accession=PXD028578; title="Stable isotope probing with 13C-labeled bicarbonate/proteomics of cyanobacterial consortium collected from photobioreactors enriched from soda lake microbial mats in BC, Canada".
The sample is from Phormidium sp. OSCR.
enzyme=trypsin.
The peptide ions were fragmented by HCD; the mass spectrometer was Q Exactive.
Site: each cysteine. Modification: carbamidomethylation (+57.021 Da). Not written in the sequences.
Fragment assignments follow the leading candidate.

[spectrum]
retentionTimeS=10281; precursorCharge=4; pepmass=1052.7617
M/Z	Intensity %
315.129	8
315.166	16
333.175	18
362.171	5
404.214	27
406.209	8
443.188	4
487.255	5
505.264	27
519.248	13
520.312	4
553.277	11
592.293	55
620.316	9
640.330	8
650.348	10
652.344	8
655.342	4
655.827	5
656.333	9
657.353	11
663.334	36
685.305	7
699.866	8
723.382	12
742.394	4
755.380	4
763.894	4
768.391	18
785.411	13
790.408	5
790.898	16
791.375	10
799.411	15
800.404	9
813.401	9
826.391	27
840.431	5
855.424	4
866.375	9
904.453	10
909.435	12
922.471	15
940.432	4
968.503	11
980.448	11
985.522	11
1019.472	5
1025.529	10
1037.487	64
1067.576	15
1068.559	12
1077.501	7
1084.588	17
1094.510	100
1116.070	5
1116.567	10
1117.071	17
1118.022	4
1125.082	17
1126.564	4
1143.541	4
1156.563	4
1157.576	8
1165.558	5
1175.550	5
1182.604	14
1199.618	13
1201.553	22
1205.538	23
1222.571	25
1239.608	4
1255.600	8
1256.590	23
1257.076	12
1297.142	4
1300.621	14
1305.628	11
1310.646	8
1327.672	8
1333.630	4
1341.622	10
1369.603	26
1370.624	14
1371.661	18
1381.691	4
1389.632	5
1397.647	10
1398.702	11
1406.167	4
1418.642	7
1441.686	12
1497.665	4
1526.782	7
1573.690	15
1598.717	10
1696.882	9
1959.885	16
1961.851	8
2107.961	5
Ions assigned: 333.175 (y3 +EGK), 404.214 (y4 +A), 505.264 (y5 +T), 592.293 (y6 +S), 663.334 (y7 +A), 826.391 (y8 +Y), 940.432 (y9 +N), 1037.487 (y10 +P), 519.248 (y10²⁺), 1094.510 (y11 +G), 1222.571 (y12 +Q), 1333.630 (y24²⁺), 1397.647 (y25²⁺ +Q), 315.166 (y3-H2O), 487.255 (y5-H2O), 1019.472 (y10-H2O), 1205.538 (y12-NH3), 655.342 (b6-H2O), 656.333 (b6-NH3), 1255.600 (b12-NH3), 315.129 (DGAA internal), 362.171 (PYT internal), 406.209 (YNK internal), 553.277 (YNKF internal)
Candidate: QLTDKSQSLVDGAAQAVYNKFPYTTQMQGPNYASTAEGK
Estimated confidence: 0.90
Next best: none in contention
Elemental formula: C183H283N49O63S
Theoretical neutral mass: 4207.0168 Da
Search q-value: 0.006
Precursor neutral mass: 4207.018 Da
Order not shown by the fragments: Q1-A14, A16-M27, E37-K39